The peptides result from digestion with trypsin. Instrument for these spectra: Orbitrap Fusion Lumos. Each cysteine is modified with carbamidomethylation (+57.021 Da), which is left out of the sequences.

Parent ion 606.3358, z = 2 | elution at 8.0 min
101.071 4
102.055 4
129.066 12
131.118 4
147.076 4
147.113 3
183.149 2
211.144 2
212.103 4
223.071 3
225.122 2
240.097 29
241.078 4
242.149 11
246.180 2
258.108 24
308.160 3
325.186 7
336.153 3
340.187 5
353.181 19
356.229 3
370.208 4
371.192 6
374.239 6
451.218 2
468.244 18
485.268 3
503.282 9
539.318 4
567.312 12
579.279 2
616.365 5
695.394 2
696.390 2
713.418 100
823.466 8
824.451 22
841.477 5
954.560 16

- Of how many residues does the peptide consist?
  Residue count: 10.

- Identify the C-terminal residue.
  K, that is, lysine.

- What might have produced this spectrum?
  EQLQPLEQVK
Match confidence: 0.99
Runners-up: none

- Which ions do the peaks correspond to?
  101.071: Q immonium; 102.055: a1; 147.113: y1; 183.149: internal PL-CO; 211.144: internal PL; 240.097: b2-H2O; 241.078: b2-NH3; 242.149: internal QL; 246.180: y2; 258.108: b2; 340.187: internal PLE; 353.181: b3-H2O; 356.229: y3-H2O; 370.208: internal QLQ; 371.192: b3; 374.239: y3; 468.244: internal QPLE; 485.268: y4-H2O; 503.282: y4; 567.312: internal PLEQV; 579.279: b5-NH3; 616.365: y5; 696.390: y6-NH3; 713.418: y6; 823.466: y7-H2O; 824.451: y7-NH3; 841.477: y7; 954.560: y8

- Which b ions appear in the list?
  b2 and b3.

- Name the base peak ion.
  m/z 713.418 = y6; the last 6 residues (PLEQVK), charge 1+.